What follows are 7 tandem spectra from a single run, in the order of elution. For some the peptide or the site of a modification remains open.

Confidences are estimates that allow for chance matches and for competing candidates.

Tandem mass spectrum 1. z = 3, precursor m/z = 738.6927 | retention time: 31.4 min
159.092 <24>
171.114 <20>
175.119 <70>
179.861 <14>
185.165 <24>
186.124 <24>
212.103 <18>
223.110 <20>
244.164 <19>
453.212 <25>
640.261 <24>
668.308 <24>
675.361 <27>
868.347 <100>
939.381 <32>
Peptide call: GKPVHLQIWDTAGQDDYDR
Reliability: probable, 90%
Error: +2.8 ppm
Interpreted peaks: 159.09 (imm W) | 175.12 (y1) | 186.12 (b2) | 453.21 (y3) | 868.35 (y7) | 939.38 (y8)

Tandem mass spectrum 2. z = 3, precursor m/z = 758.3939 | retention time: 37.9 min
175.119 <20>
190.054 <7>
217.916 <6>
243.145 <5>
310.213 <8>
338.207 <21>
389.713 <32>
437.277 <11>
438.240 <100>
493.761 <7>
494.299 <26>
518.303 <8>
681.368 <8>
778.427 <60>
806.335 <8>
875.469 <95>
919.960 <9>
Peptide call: [Gln->pyro-Glu]-QLIVGVNKMDSTEPPYSQKR
Reliability: probable, 90%
Error: +3.4 ppm
Interpreted peaks: 175.12 (y1) | 243.15 (int NK) | 310.21 (a3) | 338.21 (b3) | 389.71 (y6(2+)) | 437.28 (b4) | 438.24 (y7(2+)) | 493.76 (y8-18(2+)) | 494.30 (b5) | 518.30 (y4) | 681.37 (y5) | 778.43 (y6) | 875.47 (y7)

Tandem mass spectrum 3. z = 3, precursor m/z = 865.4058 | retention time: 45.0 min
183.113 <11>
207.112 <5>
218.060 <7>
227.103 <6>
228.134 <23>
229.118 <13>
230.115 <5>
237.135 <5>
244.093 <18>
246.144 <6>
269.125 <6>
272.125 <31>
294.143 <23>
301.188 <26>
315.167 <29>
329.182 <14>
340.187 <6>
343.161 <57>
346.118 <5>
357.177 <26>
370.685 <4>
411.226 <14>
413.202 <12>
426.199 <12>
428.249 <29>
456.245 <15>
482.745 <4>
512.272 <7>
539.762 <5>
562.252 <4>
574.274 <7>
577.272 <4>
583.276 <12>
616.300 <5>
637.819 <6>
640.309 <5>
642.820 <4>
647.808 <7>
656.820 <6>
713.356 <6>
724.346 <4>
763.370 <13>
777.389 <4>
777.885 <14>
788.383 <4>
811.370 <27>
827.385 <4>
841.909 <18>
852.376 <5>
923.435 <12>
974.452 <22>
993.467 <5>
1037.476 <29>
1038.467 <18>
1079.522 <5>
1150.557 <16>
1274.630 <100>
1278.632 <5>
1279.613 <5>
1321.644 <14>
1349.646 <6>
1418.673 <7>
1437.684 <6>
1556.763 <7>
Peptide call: LQDVLHEALQDYEAGQHMEDPR
Reliability: uncertain, 45%
Could also be: RAYGVVSM[Oxidation]C[Carbamidomethyl]IGTGMGAAAVFEYPGN - outside chance, 10%
Different peptides fit this precursor.
Interpreted peaks for the first candidate: 329.18 (a3) | 357.18 (b3) | 428.25 (a4) | 456.25 (b4) | 713.36 (b12(2+)) | 777.89 (b13(2+)) | 841.91 (b15(2+)) | 974.45 (b17(2+))

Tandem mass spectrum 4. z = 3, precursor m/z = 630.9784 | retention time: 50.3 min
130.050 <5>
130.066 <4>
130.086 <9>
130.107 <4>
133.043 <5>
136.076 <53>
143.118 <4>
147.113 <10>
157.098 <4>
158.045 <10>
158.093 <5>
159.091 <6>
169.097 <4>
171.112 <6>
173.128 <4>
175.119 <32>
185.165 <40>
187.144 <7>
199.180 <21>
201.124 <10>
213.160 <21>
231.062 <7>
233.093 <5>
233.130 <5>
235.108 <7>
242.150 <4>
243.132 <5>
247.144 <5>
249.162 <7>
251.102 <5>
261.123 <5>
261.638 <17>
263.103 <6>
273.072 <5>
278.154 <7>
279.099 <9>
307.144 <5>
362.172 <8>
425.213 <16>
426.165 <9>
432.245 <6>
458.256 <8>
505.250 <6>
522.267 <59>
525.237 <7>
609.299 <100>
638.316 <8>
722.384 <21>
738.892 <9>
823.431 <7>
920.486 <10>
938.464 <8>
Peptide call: VLYDFVTDDTISPYSR
Reliability: secure, 99%
Error: +4.6 ppm
Interpreted peaks: 136.08 (imm Y) | 158.09 (y1-17) | 173.13 (int VT-28) | 175.12 (y1) | 185.17 (a2) | 201.12 (int VT) | 213.16 (b2) | 231.06 (int DD) | 233.09 (int YS-18) | 233.13 (int PY-28) | 235.11 (int DF-28) | 247.14 (int FV) | 251.10 (int YS) | 261.12 (int PY) | 261.64 (y4(2+)) | 263.10 (int DF) | 279.10 (int YD) | 362.17 (int DFV) | 425.21 (y3) | 426.17 (int YDF) | 522.27 (y4) | 525.24 (int YDFV) | 609.30 (y5) | 638.32 (b5) | 722.38 (y6) | 823.43 (y7) | 938.46 (y8)

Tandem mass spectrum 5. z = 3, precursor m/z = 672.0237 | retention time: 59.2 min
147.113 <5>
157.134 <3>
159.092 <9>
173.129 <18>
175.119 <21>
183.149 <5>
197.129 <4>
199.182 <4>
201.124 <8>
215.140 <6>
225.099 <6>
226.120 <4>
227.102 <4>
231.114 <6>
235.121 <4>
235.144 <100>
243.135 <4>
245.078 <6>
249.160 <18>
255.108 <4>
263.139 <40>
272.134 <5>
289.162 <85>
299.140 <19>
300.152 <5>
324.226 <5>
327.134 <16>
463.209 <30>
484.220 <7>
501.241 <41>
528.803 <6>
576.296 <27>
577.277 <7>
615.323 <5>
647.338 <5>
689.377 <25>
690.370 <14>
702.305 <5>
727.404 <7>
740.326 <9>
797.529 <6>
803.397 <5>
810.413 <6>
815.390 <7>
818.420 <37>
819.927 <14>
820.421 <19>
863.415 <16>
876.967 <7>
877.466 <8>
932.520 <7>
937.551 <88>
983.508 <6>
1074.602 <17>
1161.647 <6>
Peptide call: VYIGSFWSHPLLIPDNR
Reliability: secure, 99%
Error: +1.0 ppm
Interpreted peaks: 159.09 (imm W) | 175.12 (y1) | 225.10 (int SH) | 235.12 (int HP) | 235.14 (a2) | 263.14 (b2) | 272.13 (y2-17) | 289.16 (y2) | 484.22 (y4-17) | 501.24 (y4) | 528.80 (y9-18(2+)) | 727.40 (y6) | 819.93 (y14(2+)) | 820.42 (y14(2+)+i) | 937.55 (y8) | 1074.60 (y9) | 1161.65 (y10)

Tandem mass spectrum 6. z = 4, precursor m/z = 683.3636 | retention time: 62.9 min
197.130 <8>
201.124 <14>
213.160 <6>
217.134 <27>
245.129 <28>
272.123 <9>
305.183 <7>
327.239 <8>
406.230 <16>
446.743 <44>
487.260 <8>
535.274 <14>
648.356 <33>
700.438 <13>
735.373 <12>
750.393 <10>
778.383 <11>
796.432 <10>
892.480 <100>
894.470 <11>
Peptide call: KVVDYTTAKEFADSLGIPFLETSAK
Reliability: probable, 90%
Error: +3.3 ppm
Interpreted peaks: 201.12 (y2-17) | 217.13 (int PF-28) | 245.13 (int PF) | 305.18 (y3) | 327.24 (b3) | 406.23 (y4) | 446.74 (y8(2+)) | 487.26 (int PFLE) | 535.27 (y5) | 648.36 (y6) | 778.38 (b14(2+)) | 892.48 (y8)

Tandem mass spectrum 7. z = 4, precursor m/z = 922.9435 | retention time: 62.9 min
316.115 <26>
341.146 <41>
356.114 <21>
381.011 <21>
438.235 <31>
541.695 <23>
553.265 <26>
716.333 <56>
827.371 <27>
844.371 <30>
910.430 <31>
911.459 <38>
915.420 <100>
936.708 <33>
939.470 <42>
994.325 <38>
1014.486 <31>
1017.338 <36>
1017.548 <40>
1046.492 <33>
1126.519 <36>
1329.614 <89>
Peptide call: EAINQGMDEELERDEKVFLLGEEVAQYDGAYK
Reliability: uncertain, 60%
Interpreted peaks: 316.12 (int GEE) | 438.24 (y4) | 553.27 (y5) | 716.33 (y6) | 827.37 (y7-17) | 844.37 (y7) | 915.42 (y8) | 1014.49 (y9) | 1126.52 (y10-17) | 1329.61 (y12)

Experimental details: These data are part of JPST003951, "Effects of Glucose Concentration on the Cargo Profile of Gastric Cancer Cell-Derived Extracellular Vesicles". The sample is from Mus musculus. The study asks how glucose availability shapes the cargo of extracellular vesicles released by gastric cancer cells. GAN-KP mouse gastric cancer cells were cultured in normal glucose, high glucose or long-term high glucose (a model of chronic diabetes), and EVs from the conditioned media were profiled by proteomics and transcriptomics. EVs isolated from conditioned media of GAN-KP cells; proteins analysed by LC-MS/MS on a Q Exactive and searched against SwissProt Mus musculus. Sample conditions: strain: GAN-KP gastric cancer cells; material: extracellular vesicles from conditioned medium. Digestion enzyme: trypsin. Mass spectrometer: Q Exactive.